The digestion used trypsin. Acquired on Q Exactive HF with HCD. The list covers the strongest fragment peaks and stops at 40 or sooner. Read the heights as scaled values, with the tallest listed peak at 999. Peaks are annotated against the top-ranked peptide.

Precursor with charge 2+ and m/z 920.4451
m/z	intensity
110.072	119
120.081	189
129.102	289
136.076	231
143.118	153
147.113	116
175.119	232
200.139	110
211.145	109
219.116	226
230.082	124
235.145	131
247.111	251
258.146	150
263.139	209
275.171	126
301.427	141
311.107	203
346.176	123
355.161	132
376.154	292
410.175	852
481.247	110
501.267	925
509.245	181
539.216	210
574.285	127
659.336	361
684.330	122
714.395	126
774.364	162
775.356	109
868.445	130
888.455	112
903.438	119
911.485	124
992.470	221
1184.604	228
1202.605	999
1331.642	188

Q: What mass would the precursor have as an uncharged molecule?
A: The m/z less the proton mass (1.00728), all multiplied by 2, is 1838.876 Da.

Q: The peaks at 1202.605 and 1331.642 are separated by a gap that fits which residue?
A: Spacing 129.037 -> glutamate (E), residue mass 129.043.

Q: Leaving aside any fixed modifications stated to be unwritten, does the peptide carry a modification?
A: Yes. To report: oxidation on M3.

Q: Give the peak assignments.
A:
imm F	120.08
y1-H2O	129.10
imm Y	136.08
y1	147.11
internal PL	211.15
internal M[Oxidation]V-CO	219.12
a2	235.15
internal M[Oxidation]V	247.11
y2-NH3	258.15
b2	263.14
y2	275.17
internal YM[Oxidation]	311.11
b3-CH4SO	346.18
internal PEQ	355.16
internal M[Oxidation]VE	376.15
b3	410.18
a4	481.25
y4	501.27
b4	509.25
internal YM[Oxidation]VE	539.22
b5-CH4SO	574.29
y6	659.34
y7	774.36
y9	992.47
y11-H2O	1184.60
y11	1202.61
y12	1331.64

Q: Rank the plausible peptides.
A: VYM[Oxidation]VEPLAFDGTPEQK - near certain